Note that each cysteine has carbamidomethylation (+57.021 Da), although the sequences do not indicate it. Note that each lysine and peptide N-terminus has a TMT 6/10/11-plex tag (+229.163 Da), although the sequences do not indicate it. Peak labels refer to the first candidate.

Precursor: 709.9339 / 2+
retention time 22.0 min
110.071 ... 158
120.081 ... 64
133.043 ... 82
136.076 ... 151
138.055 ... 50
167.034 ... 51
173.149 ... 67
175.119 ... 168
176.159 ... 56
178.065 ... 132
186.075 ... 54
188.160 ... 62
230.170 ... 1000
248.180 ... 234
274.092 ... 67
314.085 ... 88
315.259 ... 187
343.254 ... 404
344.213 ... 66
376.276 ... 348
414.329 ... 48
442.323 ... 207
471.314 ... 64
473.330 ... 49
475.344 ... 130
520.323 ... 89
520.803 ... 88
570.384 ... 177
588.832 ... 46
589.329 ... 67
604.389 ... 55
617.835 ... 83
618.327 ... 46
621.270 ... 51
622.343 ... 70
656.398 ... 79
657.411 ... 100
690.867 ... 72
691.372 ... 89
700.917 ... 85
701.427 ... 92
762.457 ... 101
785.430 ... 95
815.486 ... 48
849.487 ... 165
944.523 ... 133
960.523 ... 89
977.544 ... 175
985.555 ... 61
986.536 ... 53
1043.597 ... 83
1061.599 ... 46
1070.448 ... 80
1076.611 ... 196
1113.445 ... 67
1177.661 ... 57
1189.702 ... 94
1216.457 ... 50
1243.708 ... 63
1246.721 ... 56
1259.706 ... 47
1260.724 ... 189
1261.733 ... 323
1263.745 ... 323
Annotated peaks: 376.276 (y1), 762.457 (y5), 849.487 (y6), 977.544 (y7), 1076.611 (y8), 343.254 (b1), 442.323 (b2), 570.384 (b3), 657.411 (b4), 1043.597 (b8), 344.213 (y4-H2O++), 960.523 (y7-NH3), 315.259 (a1), 414.329 (a2), 701.427 (precursor-NH3++), 230.170 (whole tag)
Likeliest peptide: LVQSGSELK, very high
Modified residues: only the fixed ones
Formula: C57[13C]8H113N13[15N]2O19
Error: -1.0 ppm
Intensity explained: 44%
Backbone bonds with an ion: 5 of 8
Taxon: Homo sapiens
Specificity: one end was not made by the enzyme
Stretches of unproven order: G5-L8

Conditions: The sample derives from Homo sapiens. The sample: material: vitreous humor. The proteins were cleaved with trypsin. Acquisition: HCD on Orbitrap Exploris 480.